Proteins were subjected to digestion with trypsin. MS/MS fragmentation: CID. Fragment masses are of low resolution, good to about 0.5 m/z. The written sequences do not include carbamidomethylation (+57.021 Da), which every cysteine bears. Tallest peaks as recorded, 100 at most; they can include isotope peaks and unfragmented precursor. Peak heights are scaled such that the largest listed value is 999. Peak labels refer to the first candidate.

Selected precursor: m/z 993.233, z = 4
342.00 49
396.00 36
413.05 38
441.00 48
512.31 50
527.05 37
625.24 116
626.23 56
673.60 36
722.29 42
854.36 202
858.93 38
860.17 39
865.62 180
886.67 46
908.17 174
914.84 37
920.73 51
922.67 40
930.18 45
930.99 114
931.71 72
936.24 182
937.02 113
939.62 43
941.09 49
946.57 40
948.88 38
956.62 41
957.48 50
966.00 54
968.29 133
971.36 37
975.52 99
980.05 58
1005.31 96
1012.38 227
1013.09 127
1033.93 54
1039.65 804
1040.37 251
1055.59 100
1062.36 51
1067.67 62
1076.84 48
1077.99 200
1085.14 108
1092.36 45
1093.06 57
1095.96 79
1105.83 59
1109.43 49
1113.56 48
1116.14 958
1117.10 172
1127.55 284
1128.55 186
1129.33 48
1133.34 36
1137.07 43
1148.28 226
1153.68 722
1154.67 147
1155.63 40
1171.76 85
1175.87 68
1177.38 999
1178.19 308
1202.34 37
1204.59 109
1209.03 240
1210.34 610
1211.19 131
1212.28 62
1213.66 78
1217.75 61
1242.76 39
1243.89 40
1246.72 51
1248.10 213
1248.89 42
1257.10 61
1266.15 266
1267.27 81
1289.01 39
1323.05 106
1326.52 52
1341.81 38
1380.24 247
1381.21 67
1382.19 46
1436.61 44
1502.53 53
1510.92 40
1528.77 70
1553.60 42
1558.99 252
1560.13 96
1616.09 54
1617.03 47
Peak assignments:
- b5, 512.31
- b6, 625.24
- b6 13C, 626.23
- b8, 854.36
- y15^2+, 865.62
- y16^2+, 930.99
- y17^2+, 1012.38
- y26^3+, 1039.65
- b18^2+, 1055.59
- y27^3+, 1077.99
- y28^3+, 1116.14
- y19^2+, 1127.55
- y29^3+, 1153.68
- y30^3+, 1177.38
- y20^2+, 1209.03
- y31^3+, 1210.34
- y32^3+, 1248.10
- y21^2+, 1266.15
- y22^2+, 1323.05
- y23^2+, 1380.24
- y26^2+, 1558.99
What it could be: {"VEIVAINDPFIDLNYMVYMFQYDSTHGKFN(+0.98)GTVK": "70%", "VEIVAINDPFIDLNYMVYMFQ(+0.98)YDSTHGKFNGTVK": "10%"}
Neutral mass: 3968.903 Da